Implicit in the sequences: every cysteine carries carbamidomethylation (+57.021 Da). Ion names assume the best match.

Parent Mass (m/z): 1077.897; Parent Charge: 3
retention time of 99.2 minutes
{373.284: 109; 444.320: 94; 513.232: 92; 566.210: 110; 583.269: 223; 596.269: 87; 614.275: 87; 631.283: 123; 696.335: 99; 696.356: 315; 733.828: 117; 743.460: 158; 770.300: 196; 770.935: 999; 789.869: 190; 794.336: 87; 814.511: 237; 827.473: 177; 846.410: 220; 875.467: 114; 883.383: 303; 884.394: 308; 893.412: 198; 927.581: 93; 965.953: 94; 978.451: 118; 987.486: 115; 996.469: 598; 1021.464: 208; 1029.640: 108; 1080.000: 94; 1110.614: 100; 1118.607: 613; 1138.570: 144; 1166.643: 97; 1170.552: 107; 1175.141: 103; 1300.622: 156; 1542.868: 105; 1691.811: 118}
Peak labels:
373.284: y3
444.320: y4
743.460: y7
814.511: y8
927.581: y9
770.935: y15 2+
827.473: y16 2+
1118.607: y21 2+
1175.141: y22 2+
566.210: b5
770.300: b7
883.383: b8
996.469: b9
1691.811: b15
1166.643: y22-NH3 2+
978.451: b9-H2O
513.232: PTGQE internal
583.269: PEDQI internal
614.275: PTGQET internal
696.356: PEDQII internal
884.394: b8 isotope
Peptide: DTGEYGFLLPEDQIIPTGQETLAGELALLK - 0.90
Modified residues: none
Elemental formula: C146H231N33O49
Monoisotopic mass: 3230.6598 Da
Intensity explained: 68%
Neutral mass: 3230.669 Da

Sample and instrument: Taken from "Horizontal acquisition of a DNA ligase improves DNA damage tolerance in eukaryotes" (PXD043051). This sample is of Adineta vaga origin. The sample: material: whole animal soluble protein extract. Peptides were generated by digestion with trypsin. Mass spectrometer: timsTOF Pro.